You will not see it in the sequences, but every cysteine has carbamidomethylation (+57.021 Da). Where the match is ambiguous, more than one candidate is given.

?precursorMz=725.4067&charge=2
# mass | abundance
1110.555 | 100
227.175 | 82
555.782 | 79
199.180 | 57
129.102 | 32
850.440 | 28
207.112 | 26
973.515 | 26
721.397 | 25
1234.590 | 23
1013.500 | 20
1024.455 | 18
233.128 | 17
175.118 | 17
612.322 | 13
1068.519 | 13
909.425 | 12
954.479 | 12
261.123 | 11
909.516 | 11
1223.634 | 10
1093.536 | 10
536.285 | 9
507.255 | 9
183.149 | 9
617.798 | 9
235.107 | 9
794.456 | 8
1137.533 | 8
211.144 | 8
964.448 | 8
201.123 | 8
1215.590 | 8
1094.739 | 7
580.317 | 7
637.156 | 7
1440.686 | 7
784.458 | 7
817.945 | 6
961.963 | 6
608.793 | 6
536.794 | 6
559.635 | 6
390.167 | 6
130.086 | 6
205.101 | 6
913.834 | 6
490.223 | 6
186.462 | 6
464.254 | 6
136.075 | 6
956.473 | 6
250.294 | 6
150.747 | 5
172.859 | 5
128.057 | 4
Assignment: LLLPYEGKQNFK, probability 99%
PTMs: none
Chemical formula: C69H108N16O18
Precursor error: -2.7 ppm
Backbone bonds with an ion: 6 of 11
Source protein: Hypothetical lipoprotein (Fjoh_0663, A5FM71)
Location: 262-273
Order not fixed by the main ion series: G7-K8, Q9-K12
Fragment assignments: y4 = 536.285, y6 = 721.397, y7 = 850.440, y8 = 1013.500, y8^2 = 507.255, y9 = 1110.555, y9^2 = 555.782, y10 = 1223.634, y10^2 = 612.322, b2 = 227.175, y1-H2O = 129.102, y1-NH3 = 130.086, y9-NH3 = 1093.536, a2 = 199.180, LP-CO internal = 183.149, LP internal = 211.144, PY-CO internal = 233.128, PY internal = 261.123, PYE internal = 390.167, imm(Y) = 136.075
Probably mixed in: SKPLDFEITEDR/2 at m/z 725.36, with y1 = 175.118, y7 = 909.425, y8 = 1024.455, y9 = 1137.533, y10 = 1234.590

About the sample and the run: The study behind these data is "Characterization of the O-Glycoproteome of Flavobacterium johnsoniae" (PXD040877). The biological material was derived from Flavobacterium johnsoniae UW101. Experimental condition: strain: UW101; extract: SDS-PAGE gel bands, trypsin digest. Proteolytic enzyme: trypsin. Acquisition was done on Orbitrap Fusion Lumos.